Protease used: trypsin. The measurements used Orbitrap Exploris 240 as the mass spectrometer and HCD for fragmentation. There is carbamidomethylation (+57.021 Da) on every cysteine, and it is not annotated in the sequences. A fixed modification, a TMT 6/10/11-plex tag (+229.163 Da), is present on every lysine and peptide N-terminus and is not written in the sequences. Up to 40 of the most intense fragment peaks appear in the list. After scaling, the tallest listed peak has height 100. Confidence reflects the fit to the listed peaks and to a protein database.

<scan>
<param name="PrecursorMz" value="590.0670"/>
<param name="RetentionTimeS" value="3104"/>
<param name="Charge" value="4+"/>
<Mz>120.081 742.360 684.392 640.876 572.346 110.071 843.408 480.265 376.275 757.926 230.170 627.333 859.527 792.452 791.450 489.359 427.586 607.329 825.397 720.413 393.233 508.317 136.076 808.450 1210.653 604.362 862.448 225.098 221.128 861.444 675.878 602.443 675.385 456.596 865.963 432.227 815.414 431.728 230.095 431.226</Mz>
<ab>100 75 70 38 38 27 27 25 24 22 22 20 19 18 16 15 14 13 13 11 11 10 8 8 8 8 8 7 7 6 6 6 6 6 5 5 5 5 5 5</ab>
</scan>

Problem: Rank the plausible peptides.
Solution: YSFDTFSHQRPCLLK
Estimated confidence: high
Next best: none

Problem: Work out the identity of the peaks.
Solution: 376.28 (y1) | 489.36 (y2) | 602.44 (y3) | 859.53 (y5) | 508.32 (y6++) | 572.35 (y7++) | 640.88 (y8++) | 427.59 (y8+++) | 684.39 (y9++) | 456.60 (y9+++) | 757.93 (y10++) | 808.45 (y11++) | 865.96 (y12++) | 393.23 (b1) | 480.27 (b2) | 627.33 (b3) | 742.36 (b4) | 843.41 (b5) | 675.39 (y9-H2O++) | 675.88 (y9-NH3++) | 825.40 (b5-H2O) | 815.41 (a5) | 225.10 (int SH) | 110.07 (imm(H)) | 120.08 (imm(F)) | 136.08 (imm(Y)) | 230.17 (tag ion)